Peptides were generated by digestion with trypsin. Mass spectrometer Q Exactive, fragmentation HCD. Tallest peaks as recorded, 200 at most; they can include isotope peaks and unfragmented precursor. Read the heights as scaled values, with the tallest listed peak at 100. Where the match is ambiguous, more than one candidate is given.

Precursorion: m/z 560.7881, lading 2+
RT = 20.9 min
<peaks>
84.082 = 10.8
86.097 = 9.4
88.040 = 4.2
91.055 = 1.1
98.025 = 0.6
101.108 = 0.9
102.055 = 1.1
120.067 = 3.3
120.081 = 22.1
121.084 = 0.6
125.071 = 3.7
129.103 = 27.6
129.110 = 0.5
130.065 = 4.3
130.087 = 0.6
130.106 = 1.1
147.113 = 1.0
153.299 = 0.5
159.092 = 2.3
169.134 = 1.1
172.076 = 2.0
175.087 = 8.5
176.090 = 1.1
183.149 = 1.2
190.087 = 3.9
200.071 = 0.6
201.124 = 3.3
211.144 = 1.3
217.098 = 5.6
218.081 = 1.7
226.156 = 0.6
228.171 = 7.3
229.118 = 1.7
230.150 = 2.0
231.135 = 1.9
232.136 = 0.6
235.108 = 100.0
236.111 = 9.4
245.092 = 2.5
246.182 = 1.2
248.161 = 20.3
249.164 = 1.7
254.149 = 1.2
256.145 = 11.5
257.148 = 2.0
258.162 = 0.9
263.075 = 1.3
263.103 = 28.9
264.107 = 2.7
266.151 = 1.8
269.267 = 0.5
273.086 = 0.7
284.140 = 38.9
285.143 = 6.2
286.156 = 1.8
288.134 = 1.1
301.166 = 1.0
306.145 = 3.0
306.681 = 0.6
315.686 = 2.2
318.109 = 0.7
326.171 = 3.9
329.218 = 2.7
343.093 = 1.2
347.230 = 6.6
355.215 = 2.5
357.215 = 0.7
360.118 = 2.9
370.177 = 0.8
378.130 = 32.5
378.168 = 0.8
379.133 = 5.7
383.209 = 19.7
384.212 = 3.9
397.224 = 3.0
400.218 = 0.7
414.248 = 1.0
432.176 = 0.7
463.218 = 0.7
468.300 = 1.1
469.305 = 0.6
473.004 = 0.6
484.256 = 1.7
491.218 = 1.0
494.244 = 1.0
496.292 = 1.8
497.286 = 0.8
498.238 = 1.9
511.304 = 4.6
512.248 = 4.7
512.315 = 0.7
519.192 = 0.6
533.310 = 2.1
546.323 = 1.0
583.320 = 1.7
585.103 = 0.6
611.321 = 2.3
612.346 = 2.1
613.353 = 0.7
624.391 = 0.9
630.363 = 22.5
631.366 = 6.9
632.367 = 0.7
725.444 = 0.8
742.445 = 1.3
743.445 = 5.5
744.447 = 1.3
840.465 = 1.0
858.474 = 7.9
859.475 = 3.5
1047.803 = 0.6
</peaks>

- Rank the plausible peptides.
  DFDLPWVKT
Assignment confidence: 0.99

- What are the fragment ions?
  235.108 a2, 284.140 internal-PW, 378.130 b3, 263.103 b2, 630.363 y5, 120.081 imm(F), 248.161 y2, 383.209 internal-PWV, 256.145 internal-PW-CO, 84.082 imm(K-NH3), 236.111 a2 isotope, 86.097 imm(L/I), 858.474 y7, 228.171 internal-VK, 631.366 y5 isotope, 347.230 y3, 285.143 internal-PW isotope, 379.133 b3 isotope, 743.445 y6, 512.248 internal-DLPW, 511.304 internal-PWVK, 88.040 a1, 326.171 internal-DLP, 384.212 internal-PWV isotope, 859.475 y7 isotope, 120.067 y1, 201.124 internal-DL-CO, 397.224 internal-LPW, 360.118 b3-H2O, 264.107 b2 isotope, 329.218 y3-H2O, 245.092 b2-H2O, 159.092 imm(W), 315.686 y5 2+, 612.346 y5-H2O, 533.310 y4, 257.148 internal-PW-CO isotope, 230.150 y2-H2O, 231.135 y2-NH3, 286.156 internal-WV, 496.292 internal-LPWV, 249.164 y2 isotope, 229.118 internal-DL, 744.447 y6 isotope, 211.144 internal-LP, 183.149 internal-LP-CO, 102.055 y1-H2O, 840.465 y7-H2O, 414.248 internal-WVK, 491.218 b4, 101.108 imm(K), 258.162 internal-WV-CO, 632.367 y5 2nd isotope, 463.218 a4, 613.353 y5-H2O isotope, 121.084 imm(F) isotope, 306.681 y5-H2O 2+, 232.136 y2-NH3 isotope

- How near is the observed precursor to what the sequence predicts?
  From the calculated m/z, 560.7873, an error of +1.4 ppm follows.

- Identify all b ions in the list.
  b2, b3 and b4.

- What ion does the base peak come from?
  At m/z 235.108 the ion is a2, which denotes the first 2 residues (DF), charge 1+, minus CO.